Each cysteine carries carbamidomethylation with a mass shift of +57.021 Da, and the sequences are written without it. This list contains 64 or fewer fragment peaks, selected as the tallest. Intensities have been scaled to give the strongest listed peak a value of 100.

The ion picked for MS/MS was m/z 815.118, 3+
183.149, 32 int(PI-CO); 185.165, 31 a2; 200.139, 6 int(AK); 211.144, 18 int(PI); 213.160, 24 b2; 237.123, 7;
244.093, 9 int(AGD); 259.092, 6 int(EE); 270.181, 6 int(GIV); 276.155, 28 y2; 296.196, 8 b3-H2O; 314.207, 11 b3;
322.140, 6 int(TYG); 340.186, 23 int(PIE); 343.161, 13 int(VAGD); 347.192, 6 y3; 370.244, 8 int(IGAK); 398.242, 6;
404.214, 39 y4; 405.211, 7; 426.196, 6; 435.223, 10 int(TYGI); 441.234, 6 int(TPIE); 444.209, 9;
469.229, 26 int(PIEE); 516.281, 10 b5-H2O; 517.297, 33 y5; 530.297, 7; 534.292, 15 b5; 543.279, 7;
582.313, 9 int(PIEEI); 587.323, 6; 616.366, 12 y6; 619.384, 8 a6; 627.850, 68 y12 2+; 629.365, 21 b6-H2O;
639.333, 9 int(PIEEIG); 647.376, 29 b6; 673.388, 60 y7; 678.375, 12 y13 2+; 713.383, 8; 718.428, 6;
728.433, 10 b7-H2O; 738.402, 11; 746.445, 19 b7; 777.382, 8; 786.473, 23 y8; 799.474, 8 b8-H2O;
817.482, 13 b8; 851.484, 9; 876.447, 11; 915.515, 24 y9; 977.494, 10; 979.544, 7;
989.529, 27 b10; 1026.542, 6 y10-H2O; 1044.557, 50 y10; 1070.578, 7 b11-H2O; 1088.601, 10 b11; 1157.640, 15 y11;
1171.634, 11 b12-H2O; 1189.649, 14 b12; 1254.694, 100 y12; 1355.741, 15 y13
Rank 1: LVTYGIVAGDVTPIEEIGVIGAKE
Certainty: 99%
Elemental formula: C111H183N25O36
Monoisotopic mass: 2442.3258 Da
Intensity explained: 88%
Observed mass: 2442.332 Da
Order not shown by the fragments: L1-V2, Y4-G5, G9-D10, K23-E24

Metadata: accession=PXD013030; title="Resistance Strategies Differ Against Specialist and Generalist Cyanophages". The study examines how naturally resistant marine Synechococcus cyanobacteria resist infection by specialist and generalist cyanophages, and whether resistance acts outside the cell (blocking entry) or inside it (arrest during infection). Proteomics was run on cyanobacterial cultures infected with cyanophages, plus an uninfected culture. Sample details: organism: Synechococcus; treatment: cyanophage infection. Digestion was done with trypsin. Instrument: Q Exactive (fragmentation by HCD).